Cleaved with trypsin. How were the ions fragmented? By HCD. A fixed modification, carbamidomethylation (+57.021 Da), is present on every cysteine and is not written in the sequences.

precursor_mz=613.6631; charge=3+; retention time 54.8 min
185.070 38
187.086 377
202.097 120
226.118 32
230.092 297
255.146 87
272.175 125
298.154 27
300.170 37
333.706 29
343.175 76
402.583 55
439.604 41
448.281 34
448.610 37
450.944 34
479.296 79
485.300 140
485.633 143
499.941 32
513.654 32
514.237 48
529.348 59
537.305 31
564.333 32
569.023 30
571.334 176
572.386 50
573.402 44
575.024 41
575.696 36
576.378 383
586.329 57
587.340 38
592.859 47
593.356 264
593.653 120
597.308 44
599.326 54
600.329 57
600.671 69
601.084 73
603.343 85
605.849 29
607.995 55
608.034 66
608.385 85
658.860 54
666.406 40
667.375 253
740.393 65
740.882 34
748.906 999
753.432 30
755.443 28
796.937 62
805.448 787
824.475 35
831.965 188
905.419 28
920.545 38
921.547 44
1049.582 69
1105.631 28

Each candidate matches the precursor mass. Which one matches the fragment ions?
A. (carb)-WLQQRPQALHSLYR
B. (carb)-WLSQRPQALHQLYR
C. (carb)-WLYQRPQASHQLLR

Best fit: C
Tally of matched b and y ions: 4 for A, 4 for B and 12 for C.

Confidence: firm
Explained peaks: {"a1": 202.097, "int. PQ": 226.118, "b1": 230.092, "y5(2+)": 333.706, "b2": 343.175, "y4": 529.348, "y13(3+)": 537.305, "y10(2+)": 603.343, "precursor-NH3(3+)": 607.995, "y11-NH3(2+)": 658.860, "y5": 666.406, "y11(2+)": 667.375, "y12-NH3(2+)": 740.393, "y12(2+)": 748.906, "y6": 753.432, "y13-NH3(2+)": 796.937, "y13(2+)": 805.448, "y7": 824.475, "y9": 1049.582}